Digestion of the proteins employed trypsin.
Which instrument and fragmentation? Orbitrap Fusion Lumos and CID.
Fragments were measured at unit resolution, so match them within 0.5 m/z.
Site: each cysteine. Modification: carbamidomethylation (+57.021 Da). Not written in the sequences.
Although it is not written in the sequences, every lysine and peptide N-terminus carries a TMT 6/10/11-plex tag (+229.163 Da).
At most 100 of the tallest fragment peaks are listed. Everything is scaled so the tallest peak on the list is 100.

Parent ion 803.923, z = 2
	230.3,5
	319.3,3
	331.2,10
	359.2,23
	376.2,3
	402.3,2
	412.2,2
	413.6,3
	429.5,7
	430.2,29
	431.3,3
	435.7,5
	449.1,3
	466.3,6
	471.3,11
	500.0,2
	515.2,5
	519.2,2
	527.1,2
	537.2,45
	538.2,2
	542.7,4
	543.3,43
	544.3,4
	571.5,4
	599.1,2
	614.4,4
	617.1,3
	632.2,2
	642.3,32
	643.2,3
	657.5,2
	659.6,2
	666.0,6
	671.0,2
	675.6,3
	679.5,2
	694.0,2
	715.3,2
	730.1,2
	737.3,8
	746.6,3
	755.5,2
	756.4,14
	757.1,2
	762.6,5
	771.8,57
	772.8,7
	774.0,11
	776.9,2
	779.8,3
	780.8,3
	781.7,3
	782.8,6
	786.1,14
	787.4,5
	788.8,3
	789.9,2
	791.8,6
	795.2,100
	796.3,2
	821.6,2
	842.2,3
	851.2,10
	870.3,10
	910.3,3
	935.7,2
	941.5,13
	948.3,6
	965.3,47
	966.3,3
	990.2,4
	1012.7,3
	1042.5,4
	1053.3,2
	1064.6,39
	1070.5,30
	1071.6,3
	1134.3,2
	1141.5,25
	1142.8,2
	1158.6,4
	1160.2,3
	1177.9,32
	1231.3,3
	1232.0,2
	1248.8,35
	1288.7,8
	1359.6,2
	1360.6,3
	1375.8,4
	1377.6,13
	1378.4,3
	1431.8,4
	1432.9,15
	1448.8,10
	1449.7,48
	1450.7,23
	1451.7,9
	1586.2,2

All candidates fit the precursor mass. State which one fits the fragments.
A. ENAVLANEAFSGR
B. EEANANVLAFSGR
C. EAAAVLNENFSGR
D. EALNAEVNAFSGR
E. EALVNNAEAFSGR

Answer E: EALVNNAEAFSGR.

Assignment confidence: confident
Interpreted peaks: 319.3: y3 | 331.2: a1 | 359.2: b1 | 402.3: a2 | 412.2: b2-H2O | 430.2: b2 | 431.3: b2 iso1 | 466.3: y4 | 515.2: a3 | 519.2: y5-H2O | 537.2: y5 | 538.2: y5 iso1 | 543.3: b3 | 544.3: b3 iso1 | 614.4: a4 | 642.3: b4 | 643.2: b4 iso1 | 737.3: y7 | 756.4: b5 | 795.2: prec-H2O++ | 851.2: y8 | 870.3: b6 | 941.5: b7 | 965.3: y9 | 966.3: y9 iso1 | 1042.5: a8 | 1064.6: y10 | 1070.5: b8 | 1071.6: b8 iso1 | 1141.5: b9 | 1177.9: y11 | 1248.8: y12 | 1288.7: b10 | 1375.8: b11 | 1432.9: b12